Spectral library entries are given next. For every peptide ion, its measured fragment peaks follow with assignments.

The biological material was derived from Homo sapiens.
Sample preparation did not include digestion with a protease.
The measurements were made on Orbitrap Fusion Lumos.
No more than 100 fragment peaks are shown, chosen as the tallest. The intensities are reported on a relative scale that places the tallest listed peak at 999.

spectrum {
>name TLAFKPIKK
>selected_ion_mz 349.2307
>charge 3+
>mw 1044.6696
     Ion m/z    Rel. Int.        label
     101.071           12
     120.081           38   immonium F
     129.102          150       y1-H2O
     130.086           13       y1-NH3
     147.113           23           y1
     157.011           38
     178.965           36
     183.149           18
     187.144          142           a2
     191.117           36
     194.960           29
     199.003           25
     210.984           12
     211.144           14
     215.139           15           b2
     270.988           70
     275.207           38           y2
     276.170           20
     288.998          999
     290.995           11
     339.238           28 internal KPI
     467.332           15       y4-H2O
     485.343          103           y4
     613.440           37           y5
     760.506           16           y6
     831.540           29           y7
}
Match probability: 99%

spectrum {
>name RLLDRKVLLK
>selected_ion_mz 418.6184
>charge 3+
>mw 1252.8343
     Ion m/z    Rel. Int.        label
     122.081           11
     129.102          117       y1-H2O
     130.086           95       y1-NH3
     147.113           96           y1
     161.002           10
     260.196           23           y2
     298.201           11
     440.796           16
     497.336           32
     498.300           42           b4
     562.884           40
     582.443           19
     654.405           26           b5
     671.428           14
     756.544           34           y6
     782.499           52           b6
     853.571           79           a7
     863.538           28
     881.566          106           b7
     949.629           49
     966.655          373           a8
     977.626           48       b8-NH3
     994.651          369           b8
    1012.661           19
    1020.693           23
    1062.714           93
    1079.739          915           a9
    1090.709           47       b9-NH3
    1097.743           15           y9
    1107.734          521           b9
    1125.747          204
    1194.787           30
    1235.816          143
    1253.838          999       parent
}
Match probability: 99%

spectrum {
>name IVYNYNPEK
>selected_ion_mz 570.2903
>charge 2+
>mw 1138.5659
     Ion m/z    Rel. Int.        label
     101.071           12
     102.055           14   immonium E
     104.070           10
     110.071           49
     112.058           13
     115.243           10
     120.080           24
     124.709           12
     129.102          187       y1-H2O
     130.086           14       y1-NH3
     135.070           11
     139.319           13
     146.017           14
     147.076           26
     147.112           31           y1
     147.763           13
     149.683           12
     159.113           32
     166.881           17
     168.344           14
     171.112           16
     178.153           30
     185.165          274           a2
     187.070           15
     197.128           19
     213.159          131           b2
     226.155           38
     235.144           26
     270.943           17
     271.143          107
     357.786           20
     373.207          154           y3
     404.087           18
     424.232           27
     432.744           23
     438.110           65
     456.264           66
     474.267           36
     481.132           42
     487.249           26           y4
     488.224           23
     488.263           76
     512.259           25
     514.256           29
     538.291           36
     538.803          133
     545.277           26
     555.221           28 internal YNYN
     561.798           50
     562.289           76
     563.949           31
     587.102           28
     605.572           47
     607.061           29
     639.354           32
     650.310           84           y5
     697.335           34
     764.357          162           y6
     772.011           34
     784.443           40
     911.711           31
     927.419          999           y7
     943.467           51
     953.461           47
    1003.534           73
    1010.471           39
    1026.483          205           y8
    1040.527          304
}
Match probability: 99%

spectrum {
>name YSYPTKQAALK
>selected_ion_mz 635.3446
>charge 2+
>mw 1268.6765
     Ion m/z    Rel. Int.        label
     129.102           62       y1-H2O
     136.076          155   immonium Y
     147.113           32           y1
     223.107           34           a2
     233.092           12       b2-H2O
     251.102           46           b2
     260.197           18           y2
     396.155           47       b3-H2O
     530.330           12           y5
     597.335           16 internal PTKQAA
     658.423           19           y6
     710.416           45
     759.467           34           y7
     838.513           14       y8-H2O
     856.524          546           y8
     873.479           14
     939.458           11           b8
    1010.494           38           b9
    1019.581          245           y9
    1106.615          103          y10
    1123.573           18          b10
    1251.665           47
    1269.678          999       parent
}
Match probability: 99%

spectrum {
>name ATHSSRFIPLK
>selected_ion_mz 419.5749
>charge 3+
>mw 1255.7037
     Ion m/z    Rel. Int.        label
     100.076           39
     102.091           35
     104.071           30
     110.060           15
     110.071          148   immonium H
     120.081          112   immonium F
     123.116           16
     127.086           33
     129.102          280       y1-H2O
     130.086          244       y1-NH3
     136.075           73
     145.097          122           a2
     147.113          242           y1
     149.023           77
     161.002           55
     173.092           44           b2
     183.149           56 internal IP-CO
     187.959           23
     195.087           19
     202.107           17
     211.143           26  internal IP
     219.149           58
     229.154           26
     234.619           18
     239.114           37  internal TH
     246.938           17
     248.113           15
     260.196           29           y2
     265.936           35
     274.129           29
     280.987           29
     281.945           51
     284.185           22
     292.140           15       b3-H2O
     308.153           17
     310.150           22           b3
     323.944           23
     339.141           46
     340.990           39
     341.912           24
     341.949           24
     357.249          122           y3
     385.268           14
     389.892           37
     441.731           45     b8-H2O²⁺
     455.766           41
     473.768           25
     477.271           29
     485.286           18
     490.259           23     b9-H2O²⁺
     536.318           14
     540.800           27
     546.799           15    b10-H2O²⁺
     554.798           15
     563.328           25
     564.807           16
     576.369           21
     584.332           15    y10-H2O²⁺
     585.374           39
     588.346           21
     591.249           29
     591.325           89
     615.298           21
     640.314           88           b6
     688.375           24
     700.388          137
     716.350           20
     728.382          425
     759.394           67
     773.465           43
     787.384          317           b7
     801.434           67
     801.459           96
     818.459           62
     819.474           26
     825.433          298
     829.432          243
     846.455          231
     872.474          334           a8
     882.458           14       b8-H2O
     900.467          608           b8
     910.522           49
     918.534           56
     926.483           92
     938.518          200
     945.526          100
     947.566          389           y8
     951.626           35
     952.625           41
     956.538           37
     968.564           18
     997.518          126           b9
    1039.562           16
    1066.611          107       y9-H2O
    1081.596          140
    1084.624          999           y9
    1109.588           92
    1126.613           66
    1152.732           81
    1185.672          288          y10
}
Match probability: 99%